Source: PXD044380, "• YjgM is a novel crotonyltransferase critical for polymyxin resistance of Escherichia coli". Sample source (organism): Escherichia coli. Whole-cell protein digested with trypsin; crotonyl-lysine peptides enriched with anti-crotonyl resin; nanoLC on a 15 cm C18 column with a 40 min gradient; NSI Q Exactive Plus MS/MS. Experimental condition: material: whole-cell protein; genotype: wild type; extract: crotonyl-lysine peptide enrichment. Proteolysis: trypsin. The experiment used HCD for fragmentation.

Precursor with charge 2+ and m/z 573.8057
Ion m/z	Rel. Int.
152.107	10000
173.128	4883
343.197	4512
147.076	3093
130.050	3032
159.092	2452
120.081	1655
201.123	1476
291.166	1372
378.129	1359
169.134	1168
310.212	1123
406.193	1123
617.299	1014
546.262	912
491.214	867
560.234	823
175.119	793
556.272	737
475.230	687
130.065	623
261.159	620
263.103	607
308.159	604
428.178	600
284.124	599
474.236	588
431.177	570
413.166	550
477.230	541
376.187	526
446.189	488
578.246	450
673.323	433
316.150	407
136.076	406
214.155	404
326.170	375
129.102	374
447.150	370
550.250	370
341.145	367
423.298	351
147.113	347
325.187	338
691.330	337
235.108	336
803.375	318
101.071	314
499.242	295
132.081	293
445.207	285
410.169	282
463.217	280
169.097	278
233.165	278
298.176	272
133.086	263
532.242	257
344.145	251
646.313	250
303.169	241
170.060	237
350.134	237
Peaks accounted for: 147.076 is y1 +Q | 343.197 is y2 +K[Crotonyl] | 201.123 is b2 +SL | 316.150 is b3 +D | 431.177 is b4 +D | 578.246 is b5 +F | 691.330 is b6 +L | 130.050 is y1-NH3 | 325.187 is y2-H2O | 326.170 is y2-NH3 | 413.166 is b4-H2O | 560.234 is b5-H2O | 673.323 is b6-H2O | 173.128 is a2 | 550.250 is a5 | 344.145 is internal LDD | 376.187 is internal DFL | 378.129 is internal DDF | 423.298 is internal LIK[Crotonyl] | 491.214 is internal LDDF | 101.071 is imm. Q | 120.081 is imm. F
Best hit: SLDDFLIK[Crotonyl]Q (99%)
Error: +0.0 ppm; Cleavages seen: 7 of 8; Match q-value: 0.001; Source protein: DNA-binding protein H-NS (hns, P0ACG0); Position in protein: 129-137; Neutral mass: 1145.597 Da